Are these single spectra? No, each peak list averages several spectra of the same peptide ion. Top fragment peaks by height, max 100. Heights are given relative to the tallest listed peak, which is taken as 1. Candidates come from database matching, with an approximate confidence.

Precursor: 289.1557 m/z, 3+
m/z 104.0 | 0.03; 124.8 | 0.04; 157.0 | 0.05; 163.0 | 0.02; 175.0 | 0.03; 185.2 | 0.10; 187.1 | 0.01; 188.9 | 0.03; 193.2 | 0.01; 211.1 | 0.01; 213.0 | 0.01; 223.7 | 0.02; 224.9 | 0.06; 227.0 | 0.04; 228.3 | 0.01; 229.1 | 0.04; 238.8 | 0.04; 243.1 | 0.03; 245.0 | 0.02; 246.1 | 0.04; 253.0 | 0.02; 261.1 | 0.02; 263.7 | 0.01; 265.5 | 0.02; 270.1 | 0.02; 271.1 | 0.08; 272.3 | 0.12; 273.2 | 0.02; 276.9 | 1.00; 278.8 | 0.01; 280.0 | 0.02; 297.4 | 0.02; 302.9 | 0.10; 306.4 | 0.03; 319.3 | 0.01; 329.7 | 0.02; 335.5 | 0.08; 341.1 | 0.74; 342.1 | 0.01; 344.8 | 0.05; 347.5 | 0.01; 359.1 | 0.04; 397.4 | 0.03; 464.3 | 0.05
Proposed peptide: ALSSNAFR
How sure: high, 90%
Modifications: none | Theoretical neutral mass: 864.4454 Da | Matched intensity: 32% | Residues whose order the peaks leave open: A1-L2, N5-F7
Assigned peaks: y1 at 175.0 | b2 at 185.2 | b3 at 272.3 | y6++ at 341.1 | b4 at 359.1

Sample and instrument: Source organism: Escherichia coli. How were the ions fragmented? By CID. Expect fragment mass errors of up to 0.5 m/z.